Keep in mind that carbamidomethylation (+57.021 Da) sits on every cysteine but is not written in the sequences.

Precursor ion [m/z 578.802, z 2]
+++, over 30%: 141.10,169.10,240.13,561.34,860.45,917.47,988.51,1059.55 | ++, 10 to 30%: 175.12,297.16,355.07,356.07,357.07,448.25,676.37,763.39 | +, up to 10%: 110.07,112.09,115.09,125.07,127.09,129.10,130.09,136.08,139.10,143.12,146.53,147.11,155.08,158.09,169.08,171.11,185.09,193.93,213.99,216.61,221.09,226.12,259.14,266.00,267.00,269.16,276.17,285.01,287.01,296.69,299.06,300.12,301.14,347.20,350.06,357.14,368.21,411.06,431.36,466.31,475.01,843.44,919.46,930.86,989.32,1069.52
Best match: PAAGPSDLTATR
Probability: 99%
Close rivals: -
Elemental formula: C48H81N15O18; Protein: Leucine-rich repeat and fibronectin type-III domain-containing protein 4 (LRFN4, Q6PJG9); Residues: 479-490; Taxon: Homo sapiens
Ion assignments: 175.12 -> y1, 276.17 -> y2, 347.20 -> y3, 448.25 -> y4, 561.34 -> y5, 676.37 -> y6, 763.39 -> y7, 860.45 -> y8, 917.47 -> y9, 988.51 -> y10, 1059.55 -> y11, 169.10 -> b2, 240.13 -> b3, 297.16 -> b4, 158.09 -> y1-NH3, 259.14 -> y2-NH3, 141.10 -> a2, 269.16 -> a4, 127.09 -> internal GP-CO, 155.08 -> internal GP, 185.09 -> internal PS, 226.12 -> internal AGP, 300.12 -> internal PSD, 357.14 -> internal GPSD, 112.09 -> R-NH3 immonium

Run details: Sampled organism(s): Homo sapiens. Which fragmentation method? HCD.